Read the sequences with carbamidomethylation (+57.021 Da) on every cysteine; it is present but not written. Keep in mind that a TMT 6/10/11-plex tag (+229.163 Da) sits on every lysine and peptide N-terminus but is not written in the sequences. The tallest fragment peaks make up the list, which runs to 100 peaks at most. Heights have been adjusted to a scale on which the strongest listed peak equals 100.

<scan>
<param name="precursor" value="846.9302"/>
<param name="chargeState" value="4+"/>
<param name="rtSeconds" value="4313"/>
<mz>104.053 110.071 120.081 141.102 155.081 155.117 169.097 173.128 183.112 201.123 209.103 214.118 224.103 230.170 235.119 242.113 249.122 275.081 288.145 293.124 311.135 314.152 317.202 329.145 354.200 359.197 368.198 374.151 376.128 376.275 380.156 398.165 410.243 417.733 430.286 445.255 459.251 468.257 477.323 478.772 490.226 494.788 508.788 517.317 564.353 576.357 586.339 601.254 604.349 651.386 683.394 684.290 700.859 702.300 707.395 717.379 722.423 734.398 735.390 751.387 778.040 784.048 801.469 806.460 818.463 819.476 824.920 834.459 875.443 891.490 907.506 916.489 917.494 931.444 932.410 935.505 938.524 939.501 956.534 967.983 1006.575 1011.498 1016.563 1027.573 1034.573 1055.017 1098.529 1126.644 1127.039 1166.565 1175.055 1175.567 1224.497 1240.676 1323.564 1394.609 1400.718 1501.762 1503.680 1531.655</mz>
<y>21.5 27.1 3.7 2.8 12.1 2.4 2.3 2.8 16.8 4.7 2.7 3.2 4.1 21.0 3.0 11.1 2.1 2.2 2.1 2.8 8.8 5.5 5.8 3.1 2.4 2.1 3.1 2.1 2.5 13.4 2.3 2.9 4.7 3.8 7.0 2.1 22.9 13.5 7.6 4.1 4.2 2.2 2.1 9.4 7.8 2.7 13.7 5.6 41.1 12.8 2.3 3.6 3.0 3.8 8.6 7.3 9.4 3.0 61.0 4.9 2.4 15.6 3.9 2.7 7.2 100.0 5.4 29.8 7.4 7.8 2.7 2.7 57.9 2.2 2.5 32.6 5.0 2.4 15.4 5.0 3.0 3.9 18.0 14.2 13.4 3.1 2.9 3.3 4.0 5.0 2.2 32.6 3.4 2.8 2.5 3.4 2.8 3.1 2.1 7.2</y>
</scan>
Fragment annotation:
819.476  y6
735.390  b5
834.459  b6
110.071  imm H
104.053  imm M
230.170  cleaved tag
183.112  internal-VT-H2O
956.534  y7
1027.573  y8
376.275  y1
651.386  y4
722.423  y5
707.395  a5
564.353  y3
477.323  y2
875.443  y14++
717.379  b5-H2O
317.202  b1
824.920  y13++
938.524  y7-H2O
751.387  y12++
201.123  internal-VT
410.243  y6++
478.772  y7++
801.469  y6-H2O
120.081  imm F
1126.644  y9
214.118  internal-NV
1501.762  y12
700.859  y11++
235.119  internal-HP
141.102  internal-PA-CO
1400.718  y11
173.128  internal-VT-CO
1240.676  y10
806.460  a6
209.103  internal-AH
376.128  internal-TCN
939.501  y7-NH3
169.097  internal-PA
275.081  internal-CN
374.151  internal-CNV
249.122  internal-TF
Peptide matches:
* SSMVTVPASTSETQTFTCNVAHPASSTK (0.99)
Modified residues: only the fixed ones
Calculated mass: 3383.6743 Da
Measured neutral mass: 3383.692 Da
Peptide ends: one end was not made by the enzyme
Order not shown by the fragments: S2-T5, P7-Q14

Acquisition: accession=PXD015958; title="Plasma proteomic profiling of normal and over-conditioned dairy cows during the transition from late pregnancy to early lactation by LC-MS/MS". Source organism: Bos taurus. Recorded for this sample: strain: Holstein; material: blood plasma. Digestion: trypsin. Note that the instrument was Q Exactive Plus.